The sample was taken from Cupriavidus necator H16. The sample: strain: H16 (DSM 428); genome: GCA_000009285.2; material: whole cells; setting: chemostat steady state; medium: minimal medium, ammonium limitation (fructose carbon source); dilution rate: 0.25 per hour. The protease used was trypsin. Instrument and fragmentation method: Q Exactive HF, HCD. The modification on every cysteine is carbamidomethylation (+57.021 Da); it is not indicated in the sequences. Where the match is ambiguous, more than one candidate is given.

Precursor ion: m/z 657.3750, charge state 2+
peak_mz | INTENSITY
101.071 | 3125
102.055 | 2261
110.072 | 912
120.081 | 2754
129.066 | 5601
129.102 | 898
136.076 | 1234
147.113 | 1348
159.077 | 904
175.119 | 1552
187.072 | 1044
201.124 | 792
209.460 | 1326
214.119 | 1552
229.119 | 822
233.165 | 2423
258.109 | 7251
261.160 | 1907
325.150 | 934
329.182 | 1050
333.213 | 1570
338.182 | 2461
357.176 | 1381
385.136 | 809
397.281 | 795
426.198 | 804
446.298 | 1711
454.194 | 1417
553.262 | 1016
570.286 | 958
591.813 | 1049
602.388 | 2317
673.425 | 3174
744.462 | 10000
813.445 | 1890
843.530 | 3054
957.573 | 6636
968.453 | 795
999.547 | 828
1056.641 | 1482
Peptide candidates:
1) GAEVNVAAGVLSVK (0.99)
Chemical formula: C57H100N16O19
Mass error: +0.3 ppm
Intensity explained: 71%
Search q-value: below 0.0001
Order taken from the database: G1-A2, G9-V10, S12-V13
Ion assignments: 744.462: y8 | 258.109: b3 | 957.573: y10 | 129.066: b2 | 673.425: y7 | 101.071: a2 | 843.530: y9 | 602.388: y6 | 102.055: imm(E) | 446.298: y4 | 333.213: y3 | 214.119: internal-VN | 1056.641: y11 | 454.194: b5-17 | 357.176: b4 | 147.113: y1 | 329.182: a4 | 553.262: b6-17 | 570.286: b6 | 129.102: y1-18 | 229.119: internal-EV | 201.124: internal-LS